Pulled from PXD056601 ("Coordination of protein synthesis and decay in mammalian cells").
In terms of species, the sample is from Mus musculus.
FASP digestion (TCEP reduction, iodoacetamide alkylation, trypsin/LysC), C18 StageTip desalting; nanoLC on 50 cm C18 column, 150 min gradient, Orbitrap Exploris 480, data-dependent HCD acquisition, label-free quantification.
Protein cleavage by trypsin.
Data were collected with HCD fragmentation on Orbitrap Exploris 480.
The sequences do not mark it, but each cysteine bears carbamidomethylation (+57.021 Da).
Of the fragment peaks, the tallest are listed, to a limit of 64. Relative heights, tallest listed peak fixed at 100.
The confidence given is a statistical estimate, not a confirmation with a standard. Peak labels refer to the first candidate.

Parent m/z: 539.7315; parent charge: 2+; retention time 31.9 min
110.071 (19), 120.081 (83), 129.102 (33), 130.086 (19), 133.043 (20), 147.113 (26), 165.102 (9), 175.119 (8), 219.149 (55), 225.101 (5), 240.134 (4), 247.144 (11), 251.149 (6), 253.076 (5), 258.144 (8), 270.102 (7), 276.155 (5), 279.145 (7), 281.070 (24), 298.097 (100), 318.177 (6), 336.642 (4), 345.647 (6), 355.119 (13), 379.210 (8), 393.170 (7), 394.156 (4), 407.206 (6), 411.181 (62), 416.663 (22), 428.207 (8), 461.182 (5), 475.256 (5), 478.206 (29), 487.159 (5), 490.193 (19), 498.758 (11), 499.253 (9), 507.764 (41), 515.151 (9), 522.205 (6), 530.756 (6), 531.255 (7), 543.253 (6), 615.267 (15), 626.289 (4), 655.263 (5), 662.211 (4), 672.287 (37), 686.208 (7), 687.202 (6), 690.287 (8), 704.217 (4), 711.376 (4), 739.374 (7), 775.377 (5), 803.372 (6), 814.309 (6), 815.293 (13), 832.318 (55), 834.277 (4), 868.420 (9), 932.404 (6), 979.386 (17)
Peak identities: y1 +K at 147.113; y3 +GN at 318.177; y4 +C at 478.206; y5 +H at 615.267; y6 +G at 672.287; y7 +C at 832.318; y7^2 at 416.663; y8 +F at 979.386; y8^2 at 490.193; b2 +VF at 247.144; y1-18 at 129.102; y1-17 at 130.086; y4-17 at 461.182; y6-17 at 655.263; y7-17 at 815.293; a2 at 219.149; int HC-28 at 270.102; int HC at 298.097; int CGH at 355.119; int CGHC at 515.151; imm(H) at 110.071; imm(F) at 120.081; imm(C(cam)) at 133.043
Match: VFCGHCGNK
Match confidence: firm, 99%
PTMs: only the fixed ones | Elemental formula: C44H67N15O13S2 | Precursor error: +0.0 ppm | Intensity explained: 63% | Bond coverage: 7 of 8 | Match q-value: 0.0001 | From protein: RNA-binding protein NOB1 (Nob1, Q8BW10)